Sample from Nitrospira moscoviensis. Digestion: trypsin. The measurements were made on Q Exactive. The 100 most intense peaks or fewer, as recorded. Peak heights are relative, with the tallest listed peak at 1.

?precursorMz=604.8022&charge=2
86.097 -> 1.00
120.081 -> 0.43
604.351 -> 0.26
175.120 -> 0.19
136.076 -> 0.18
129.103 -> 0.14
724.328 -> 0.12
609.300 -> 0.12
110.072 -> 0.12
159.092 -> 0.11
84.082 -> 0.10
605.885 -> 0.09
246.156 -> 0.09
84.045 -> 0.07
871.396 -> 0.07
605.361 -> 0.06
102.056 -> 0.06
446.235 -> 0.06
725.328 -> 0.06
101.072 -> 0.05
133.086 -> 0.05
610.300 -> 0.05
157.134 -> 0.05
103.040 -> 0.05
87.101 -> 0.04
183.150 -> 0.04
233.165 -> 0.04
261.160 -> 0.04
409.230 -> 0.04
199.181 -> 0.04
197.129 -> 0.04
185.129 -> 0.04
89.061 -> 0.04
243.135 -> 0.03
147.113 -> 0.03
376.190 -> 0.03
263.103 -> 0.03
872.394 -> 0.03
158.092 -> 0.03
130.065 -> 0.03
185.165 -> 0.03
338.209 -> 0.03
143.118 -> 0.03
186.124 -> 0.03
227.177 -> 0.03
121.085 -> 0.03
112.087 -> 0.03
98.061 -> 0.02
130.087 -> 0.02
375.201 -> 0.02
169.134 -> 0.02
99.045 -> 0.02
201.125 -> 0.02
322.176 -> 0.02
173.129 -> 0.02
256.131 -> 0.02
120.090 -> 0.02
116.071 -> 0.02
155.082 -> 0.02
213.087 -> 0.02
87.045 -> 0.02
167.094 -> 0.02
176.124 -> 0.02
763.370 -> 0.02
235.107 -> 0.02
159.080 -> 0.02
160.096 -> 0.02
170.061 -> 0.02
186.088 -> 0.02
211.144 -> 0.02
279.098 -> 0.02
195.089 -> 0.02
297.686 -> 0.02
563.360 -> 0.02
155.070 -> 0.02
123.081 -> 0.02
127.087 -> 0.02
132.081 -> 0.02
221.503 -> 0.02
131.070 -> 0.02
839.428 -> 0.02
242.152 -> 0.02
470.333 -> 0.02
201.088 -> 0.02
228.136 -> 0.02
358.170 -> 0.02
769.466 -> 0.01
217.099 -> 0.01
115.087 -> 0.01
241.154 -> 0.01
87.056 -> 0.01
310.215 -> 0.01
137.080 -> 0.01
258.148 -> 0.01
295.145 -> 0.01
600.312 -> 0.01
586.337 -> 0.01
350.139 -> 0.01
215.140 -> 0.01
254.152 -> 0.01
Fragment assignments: 175.120 y(1) | 246.156 y(2) | 375.201 y(3) | 446.235 y(4) | 609.300 y(5) | 724.328 y(6) | 871.396 y(7) | 338.209 b(3) | 600.312 b(5) | 763.370 b(6) | 158.092 y(1)-NH3 | 358.170 y(3)-NH3 | 84.045 a(1) | 197.129 a(2) | 310.215 a(3) | 199.181 int. IL-CO | 201.088 int. AE | 227.177 int. IL | 233.165 int. LF-CO | 235.107 int. YA | 261.160 int. LF | 263.103 int. FD | 279.098 int. DY | 376.190 int. LFD | 86.097 imm. L/I | 101.072 imm. Q | 102.056 imm. E | 112.087 imm. R-NH3 | 120.081 imm. F | 136.076 imm. Y | 87.101 imm. L/I M+1 | 121.085 imm. F M+1 | 137.080 imm. Y M+1 | 176.124 y(1) M+1 | 610.300 y(5) M+1 | 725.328 y(6) M+1 | 872.394 y(7) M+1
Suggested sequence: (pyro)-QILFDYAEAR (firm, 99%)
Formula: C56H81N13O17; Theoretical neutral mass: 1207.5873 Da; Error: +2.1 ppm; Matched intensity: 60%; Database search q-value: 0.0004; Protein's organism: Nitrospira moscoviensis; Residues the ladder does not order: Q1-L3